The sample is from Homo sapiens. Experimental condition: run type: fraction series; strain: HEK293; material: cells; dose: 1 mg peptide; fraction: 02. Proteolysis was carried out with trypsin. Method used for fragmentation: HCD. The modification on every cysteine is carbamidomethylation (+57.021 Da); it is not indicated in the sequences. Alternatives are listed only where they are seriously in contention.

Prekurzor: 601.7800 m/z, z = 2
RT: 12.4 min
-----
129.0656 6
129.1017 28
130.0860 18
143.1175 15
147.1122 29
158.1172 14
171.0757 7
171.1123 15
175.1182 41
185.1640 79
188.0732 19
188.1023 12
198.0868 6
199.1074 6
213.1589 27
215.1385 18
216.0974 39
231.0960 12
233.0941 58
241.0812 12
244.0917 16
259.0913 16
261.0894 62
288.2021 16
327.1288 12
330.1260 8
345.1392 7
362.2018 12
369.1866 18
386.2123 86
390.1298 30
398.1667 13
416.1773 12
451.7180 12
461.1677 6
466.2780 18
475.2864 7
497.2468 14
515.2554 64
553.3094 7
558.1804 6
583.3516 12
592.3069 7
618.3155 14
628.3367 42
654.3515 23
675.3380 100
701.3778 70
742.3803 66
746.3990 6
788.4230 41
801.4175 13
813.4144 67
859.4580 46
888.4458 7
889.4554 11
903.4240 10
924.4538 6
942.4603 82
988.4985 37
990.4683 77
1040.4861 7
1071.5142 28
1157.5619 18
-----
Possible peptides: {"MEEANIQ[Deamidated]PNR": "90%"}
Modifications: deamidation on Q7
Formula: C48H79N15O19S
Theoretical neutral mass: 1201.5397 Da
Error: +4.7 ppm
Protein match: Leucine-rich PPR motif-containing protein, mitochondrial (LRPPRC, P42704)
Protein's organism: Homo sapiens
Observed mass: 1201.545 Da
Order not fixed by the main ion series: M1-E2, P8-N9
Peak labels: 175.1182 (y1) | 386.2123 (y3) | 515.2554 (y4) | 628.3367 (y5) | 742.3803 (y6) | 813.4144 (y7) | 942.4603 (y8) | 261.0894 (b2) | 390.1298 (b3) | 461.1677 (b4) | 369.1866 (y3-NH3) | 497.2468 (y4-H2O) | 924.4538 (y8-H2O) | 558.1804 (b5-NH3) | 233.0941 (a2) | 330.1260 (internal EEA)